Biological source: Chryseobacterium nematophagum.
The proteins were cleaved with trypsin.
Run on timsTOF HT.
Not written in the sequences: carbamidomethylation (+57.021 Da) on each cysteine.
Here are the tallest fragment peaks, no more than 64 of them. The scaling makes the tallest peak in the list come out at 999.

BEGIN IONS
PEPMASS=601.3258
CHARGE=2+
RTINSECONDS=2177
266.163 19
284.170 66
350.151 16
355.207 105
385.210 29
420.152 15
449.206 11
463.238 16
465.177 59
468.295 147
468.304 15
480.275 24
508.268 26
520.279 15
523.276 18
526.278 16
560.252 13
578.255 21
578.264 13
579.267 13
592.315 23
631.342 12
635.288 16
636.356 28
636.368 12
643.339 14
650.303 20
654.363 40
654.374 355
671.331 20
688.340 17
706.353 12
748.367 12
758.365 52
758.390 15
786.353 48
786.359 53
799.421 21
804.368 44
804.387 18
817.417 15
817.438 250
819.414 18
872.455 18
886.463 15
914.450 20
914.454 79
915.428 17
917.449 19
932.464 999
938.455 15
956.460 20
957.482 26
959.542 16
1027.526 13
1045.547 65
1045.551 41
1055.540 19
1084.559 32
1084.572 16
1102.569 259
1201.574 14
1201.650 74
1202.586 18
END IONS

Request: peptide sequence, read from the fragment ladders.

Precursor: m/z 601.3258; charge: 2+; neutral mass: 1200.637 Da.

y series, read from the C-terminus, beginning at water plus a proton (19.018):
y2 284.170: +265.152 = a gap that fits H + K (order open)
y3 355.207: +71.037 = A
y4 468.295: +113.088 = L/I
y5 654.374: +186.079 = W
y6 817.438: +163.064 = Y
y7 932.464: +115.026 = a gap consistent with D
y8 1045.547: +113.083 = L/I
y9 1102.569: +57.022 = G
From the end of the y ladder to the whole peptide (MH+): 99.08 = V

b-ion ladder, read starting at the N-terminus, from a single proton (1.007):
b ion 385.210: +384.203 = an unassigned stretch
b ion 1055.540: +670.330 = an unassigned stretch
How far from the last b ion to MH+ minus water? 128.09 = K

The complement of y 284.170 lies 137.06 from b 1055.540: H

Reading, N- to C-terminus: VGL[115.026 Da]YWLAHK (unresolved stretches are given as masses). Read L as L or I.

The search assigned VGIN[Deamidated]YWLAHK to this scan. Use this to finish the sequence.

115.026 Da is N[Deamidated], whose residues add up to 115.027.
Calculated mass 1200.629 Da; observed 1200.637 Da.

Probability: 99%
Annotated peaks: 284.170 y2, 355.207 y3, 468.295 y4, 654.374 y5, 817.438 y6, 932.464 y7, 1045.547 y8, 523.276 y8++, 1102.569 y9, 385.210 b4, 1055.540 b9, 266.163 y2-H2O, 915.428 y7-NH3, 592.315 precursor-H2O++, 350.151 internal-YW, 449.206 internal-GIN[Deamidated]Y, 463.238 internal-YWL, 465.177 internal-N[Deamidated]YW, 508.268 internal-WLAH, 578.264 internal-IN[Deamidated]YW